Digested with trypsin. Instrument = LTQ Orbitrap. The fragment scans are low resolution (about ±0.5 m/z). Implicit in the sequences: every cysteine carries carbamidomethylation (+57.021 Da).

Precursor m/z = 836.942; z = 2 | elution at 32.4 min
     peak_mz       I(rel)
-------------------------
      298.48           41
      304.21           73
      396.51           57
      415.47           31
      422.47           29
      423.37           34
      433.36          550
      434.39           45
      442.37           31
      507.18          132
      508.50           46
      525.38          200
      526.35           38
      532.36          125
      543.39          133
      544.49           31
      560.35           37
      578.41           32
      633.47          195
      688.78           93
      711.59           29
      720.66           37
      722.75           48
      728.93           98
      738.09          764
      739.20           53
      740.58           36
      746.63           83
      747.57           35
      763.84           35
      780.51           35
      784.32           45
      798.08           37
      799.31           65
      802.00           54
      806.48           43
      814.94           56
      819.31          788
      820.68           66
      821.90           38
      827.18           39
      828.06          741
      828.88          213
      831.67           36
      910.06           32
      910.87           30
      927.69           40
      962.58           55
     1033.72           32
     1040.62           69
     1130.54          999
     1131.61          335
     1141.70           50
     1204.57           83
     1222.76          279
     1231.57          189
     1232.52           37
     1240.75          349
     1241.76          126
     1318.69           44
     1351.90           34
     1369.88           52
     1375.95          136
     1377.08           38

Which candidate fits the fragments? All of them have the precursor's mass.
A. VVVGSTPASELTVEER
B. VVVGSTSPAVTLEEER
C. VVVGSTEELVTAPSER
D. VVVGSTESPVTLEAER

A: VVVGSTPASELTVEER. b and y ions matched to peaks: 23 for A, 14 for B, 11 for C and 11 for D.

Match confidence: 99%
Fragment ions: y(2)+ = 304.21; y(3)+ = 433.36; y(4)+ = 532.36; y(5)+ = 633.47; y(6)+ = 746.63; y(8)+ = 962.58; y(9)+ = 1033.72; y(10)+ = 1130.54; y(11)+ = 1231.57; y(12)+ = 1318.69; y(13)+ = 1375.95; y(13)++ = 688.78; y(14)++ = 738.09; b(3)+ = 298.48; b(5)+ = 442.37; b(6)+ = 543.39; b(8)+ = 711.59; b(10)+ = 927.69; b(11)+ = 1040.62; b(12)+ = 1141.70; b(13)+ = 1240.75; b(14)+ = 1369.88; y(14)-H2O++ = 728.93; b(6)-H2O+ = 525.38; b(9)-H2O+ = 780.51; b(13)-H2O+ = 1222.76; b(14)-H2O+ = 1351.90; precursor-H2O++ = 828.06; y(3)+ isotope = 434.39; b(6)-H2O+ isotope = 526.35; b(6)+ isotope = 544.49; y(6)+ isotope = 747.57; y(10)+ isotope = 1131.61; y(11)+ isotope = 1232.52; b(13)+ isotope = 1241.76; y(13)+ isotope = 1377.08